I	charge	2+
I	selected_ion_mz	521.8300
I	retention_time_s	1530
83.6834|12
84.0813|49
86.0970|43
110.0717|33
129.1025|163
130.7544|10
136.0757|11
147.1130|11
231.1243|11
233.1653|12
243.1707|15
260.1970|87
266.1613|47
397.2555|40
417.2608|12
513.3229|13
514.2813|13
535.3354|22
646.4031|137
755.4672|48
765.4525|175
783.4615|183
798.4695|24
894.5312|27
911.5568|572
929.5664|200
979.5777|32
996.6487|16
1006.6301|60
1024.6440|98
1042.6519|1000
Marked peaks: immonium K-17 (84.0813) | immonium L/I (86.0970) | immonium H (110.0717) | a2 (233.1653) | y2-17 (243.1707) | y2 (260.1970) | internal KH (266.1613) | y3 (397.2555) | b3 (417.2608) | b5 (646.4031) | a6 (755.4672) | b6-18 (765.4525) | b6 (783.4615) | b7-17 (894.5312) | b7 (911.5568) | y7 (929.5664) | p (1042.6519)
Sequence: IFRTKHKL (prob. 0.98)
PTMs: none | Formula: C49H83N15O10 | Error: +0.7 ppm | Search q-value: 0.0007 | Protein: Aryl hydrocarbon receptor (AHR, P35869) | Position in protein: 286-293 | Measured neutral mass: 1041.645 Da | Order not fixed by the main ion series: F2-R3, T4-K5

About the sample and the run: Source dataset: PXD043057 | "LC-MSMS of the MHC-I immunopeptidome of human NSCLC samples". This one is from Homo sapiens. Frozen tumor tissue homogenized in CHAPS lysis buffer; MHC I complexes immunoprecipitated with W6/32 antibody beads, acid-eluted, peptides desalted on C18 stage tips; label-free nanoLC-MS/MS (C18, positive mode) on Q Exactive HF or Orbitrap Exploris 480. The sample: material: lung tumor tissue; clinical group: non-small cell lung carcinoma; extract: MHC class I immunoprecipitation (W6/32), eluted peptides. Take into account that no protease digestion was applied to these peptides.